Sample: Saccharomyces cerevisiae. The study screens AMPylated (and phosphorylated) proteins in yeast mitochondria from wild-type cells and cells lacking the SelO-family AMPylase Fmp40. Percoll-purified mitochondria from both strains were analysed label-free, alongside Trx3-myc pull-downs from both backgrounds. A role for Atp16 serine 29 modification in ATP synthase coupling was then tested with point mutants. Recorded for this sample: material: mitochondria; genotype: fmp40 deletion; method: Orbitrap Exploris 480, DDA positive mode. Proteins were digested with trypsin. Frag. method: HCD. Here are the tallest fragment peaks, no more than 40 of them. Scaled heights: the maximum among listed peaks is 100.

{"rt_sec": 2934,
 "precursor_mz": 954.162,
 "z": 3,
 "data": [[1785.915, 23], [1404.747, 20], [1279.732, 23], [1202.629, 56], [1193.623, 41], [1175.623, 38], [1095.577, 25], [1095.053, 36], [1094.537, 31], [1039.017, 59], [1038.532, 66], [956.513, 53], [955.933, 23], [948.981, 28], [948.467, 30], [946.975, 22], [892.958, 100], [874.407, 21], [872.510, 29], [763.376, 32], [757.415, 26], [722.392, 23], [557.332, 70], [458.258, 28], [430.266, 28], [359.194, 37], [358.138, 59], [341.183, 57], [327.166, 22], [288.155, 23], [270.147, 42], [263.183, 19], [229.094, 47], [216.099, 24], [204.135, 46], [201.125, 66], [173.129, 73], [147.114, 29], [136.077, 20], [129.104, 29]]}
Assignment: SLSAVSQLYQPENHLGLHQ[+0.9840]AEPAEIK
Estimated confidence: more likely than not
Matched peaks:
* 129.104 = y1-H2O
* 136.077 = Y immonium
* 147.114 = y1
* 173.129 = a2
* 201.125 = b2
* 216.099 = internal SQ
* 270.147 = b3-H2O
* 288.155 = b3
* 341.183 = b4-H2O
* 359.194 = b4
* 430.266 = a5
* 458.258 = b5
* 557.332 = y5
* 722.392 = y13 2+
* 757.415 = y7
* 1175.623 = y11-H2O
* 1193.623 = y11